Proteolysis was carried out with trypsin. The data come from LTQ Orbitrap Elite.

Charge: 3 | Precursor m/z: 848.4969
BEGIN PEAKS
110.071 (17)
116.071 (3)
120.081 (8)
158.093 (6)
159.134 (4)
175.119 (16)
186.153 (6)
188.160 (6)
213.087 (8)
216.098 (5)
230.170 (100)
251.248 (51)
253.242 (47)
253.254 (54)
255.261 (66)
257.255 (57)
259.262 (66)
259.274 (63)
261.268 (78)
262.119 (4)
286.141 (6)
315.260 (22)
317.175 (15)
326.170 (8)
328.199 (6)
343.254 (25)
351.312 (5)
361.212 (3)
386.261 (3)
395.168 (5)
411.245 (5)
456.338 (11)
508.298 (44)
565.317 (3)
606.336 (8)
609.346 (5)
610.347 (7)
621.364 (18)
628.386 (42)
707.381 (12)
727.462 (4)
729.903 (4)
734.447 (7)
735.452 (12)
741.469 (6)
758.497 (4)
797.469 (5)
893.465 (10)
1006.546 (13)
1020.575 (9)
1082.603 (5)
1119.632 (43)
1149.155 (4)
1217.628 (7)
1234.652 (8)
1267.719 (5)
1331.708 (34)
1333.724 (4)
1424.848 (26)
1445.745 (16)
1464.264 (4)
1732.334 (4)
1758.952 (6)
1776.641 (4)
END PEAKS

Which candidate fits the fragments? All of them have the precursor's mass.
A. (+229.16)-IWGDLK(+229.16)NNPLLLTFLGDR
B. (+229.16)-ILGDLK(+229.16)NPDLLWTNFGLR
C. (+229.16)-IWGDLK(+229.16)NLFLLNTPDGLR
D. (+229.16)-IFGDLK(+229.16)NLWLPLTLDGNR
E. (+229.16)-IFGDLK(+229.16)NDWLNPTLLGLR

B, i.e. (+229.16)-ILGDLK(+229.16)NPDLLWTNFGLR. Totals of matched b and y ions: 2 for A, 14 for B, 2 for C, 2 for D and 2 for E.

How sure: almost certain, 99%
Peak annotations:
  175.119 y1
  606.336 y5
  707.381 y6
  893.465 y7
  1006.546 y8
  1119.632 y9
  1234.652 y10
  1331.708 y11
  1445.745 y12
  343.254 b1
  456.338 b2
  628.386 b4
  741.469 b5
  1424.848 b9
  158.093 y1-NH3
  328.199 y3-NH3
  1217.628 y10-NH3
  315.260 a1
  286.141 int. LGD
  326.170 int. PDL
  120.081 F immonium
  230.170 cleaved tag